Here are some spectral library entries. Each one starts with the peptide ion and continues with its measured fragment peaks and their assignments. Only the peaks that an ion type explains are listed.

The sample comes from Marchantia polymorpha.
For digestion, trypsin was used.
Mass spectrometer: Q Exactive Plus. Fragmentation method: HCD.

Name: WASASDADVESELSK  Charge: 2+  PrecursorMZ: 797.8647
129.102	17	y1-H2O
130.086	8	y1-NH3
131.081	9	int AS-CO
147.113	16	y1
159.076	20	int AS
159.091	94	immonium W
230.128	77	a2
234.145	27	y2
258.123	78	b2
327.145	23	b3-H2O
345.155	40	b3
347.228	18	y3
398.182	11	b4-H2O
476.271	7	y4
563.302	30	y5
660.302	9	y13-H2O^2
692.342	35	y6
788.864	11	p-H2O^2
789.354	12	p-NH3^2
791.412	27	y7
906.438	34	y8
977.476	36	y9
1092.501	32	y10
1161.524	6	y11-H2O
1179.535	72	y11
1250.578	32	y12
1337.605	100	y13
1408.642	29	y14
Probability: 99%